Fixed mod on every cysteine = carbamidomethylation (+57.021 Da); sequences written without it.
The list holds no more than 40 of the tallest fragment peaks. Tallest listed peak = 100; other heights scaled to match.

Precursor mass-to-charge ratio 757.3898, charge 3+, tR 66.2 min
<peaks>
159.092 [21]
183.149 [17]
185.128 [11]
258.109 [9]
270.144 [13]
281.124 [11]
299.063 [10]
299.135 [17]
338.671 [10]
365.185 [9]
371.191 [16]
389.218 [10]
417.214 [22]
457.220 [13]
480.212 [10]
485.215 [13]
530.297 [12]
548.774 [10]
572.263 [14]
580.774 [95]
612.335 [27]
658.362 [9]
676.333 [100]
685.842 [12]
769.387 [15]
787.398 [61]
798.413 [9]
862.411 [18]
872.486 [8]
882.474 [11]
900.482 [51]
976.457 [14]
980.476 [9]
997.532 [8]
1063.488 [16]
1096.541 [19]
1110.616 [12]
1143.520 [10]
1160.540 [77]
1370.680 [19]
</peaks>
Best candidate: [Acetyl]-GLGFLQEIPIPSNWPVDAM[Oxidation]K
Chance of being right: 0.85
Other contenders: -
Chemical formula: C105H160N24O30S
Calculated monoisotopic mass: 2269.1453 Da
Error: +1.0 ppm
Explained intensity: 94%
Bond coverage: 14 of 19
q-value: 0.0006
Peak identities:
<peaks>
159.092 [21] <immonium W>
183.149 [17] <n/a>
185.128 [11] <a2>
258.109 [9] <int QE>
270.144 [13] <b3>
281.124 [11] <int PSN-H2O>
299.063 [10] <n/a>
299.135 [17] <int PSN>
338.671 [10] <y6 2+>
365.185 [9] <y3>
371.191 [16] <int LQE>
389.218 [10] <a4>
417.214 [22] <b4>
457.220 [13] <n/a>
480.212 [10] <y4>
485.215 [13] <int PSNW>
530.297 [12] <b5>
548.774 [10] <y10-CH4SO 2+>
572.263 [14] <y10-NH3 2+>
580.774 [95] <y10 2+>
612.335 [27] <y6-CH4SO>
658.362 [9] <b6>
676.333 [100] <y6>
685.842 [12] <y12 2+>
769.387 [15] <b7-H2O>
787.398 [61] <b7>
798.413 [9] <y7-CH4SO>
862.411 [18] <y7>
872.486 [8] <a8>
882.474 [11] <b8-H2O>
900.482 [51] <b8>
976.457 [14] <y8>
980.476 [9] <n/a>
997.532 [8] <b9>
1063.488 [16] <y9>
1096.541 [19] <y10-CH4SO>
1110.616 [12] <b10>
1143.520 [10] <y10-NH3>
1160.540 [77] <y10>
1370.680 [19] <y12>
</peaks>

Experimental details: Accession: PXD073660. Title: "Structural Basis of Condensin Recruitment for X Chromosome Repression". Taxonomy: Caenorhabditis elegans. Conditions of this sample: treatment: BS3 cross-linking; dose: 0.5 mM BS3; extract: in-gel trypsin digest of cross-linked bands. Protease for the digest: trypsin. Note that the instrument was Orbitrap Ascend.